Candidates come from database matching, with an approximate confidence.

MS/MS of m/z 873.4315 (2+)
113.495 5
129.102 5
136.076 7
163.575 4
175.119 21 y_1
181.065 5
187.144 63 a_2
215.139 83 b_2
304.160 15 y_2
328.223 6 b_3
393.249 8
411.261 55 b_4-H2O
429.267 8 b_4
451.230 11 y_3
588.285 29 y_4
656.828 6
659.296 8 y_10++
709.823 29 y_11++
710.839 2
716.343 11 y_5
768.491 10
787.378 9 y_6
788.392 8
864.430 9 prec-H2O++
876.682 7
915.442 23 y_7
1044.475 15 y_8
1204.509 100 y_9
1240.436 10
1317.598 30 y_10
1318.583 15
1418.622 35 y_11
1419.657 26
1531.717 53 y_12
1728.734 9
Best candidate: TILTIC[Carbamidomethyl]EQAQHFER (very strong, 99%)
PTMs: carbamidomethylation on C6
Elemental formula: C75H120N22O24S
Explained intensity: 83%
Bond coverage: 12 of 13
Observed mass: 1744.848 Da
Residues whose order the peaks leave open: T1-I2

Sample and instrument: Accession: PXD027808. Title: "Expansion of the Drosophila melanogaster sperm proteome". The material is from Drosophila melanogaster. Sample conditions: strain: w1118; material: sperm from seminal vesicles; time: 7 days old; medium: cornmeal medium. Digestion: trypsin. Instrument: Q Exactive.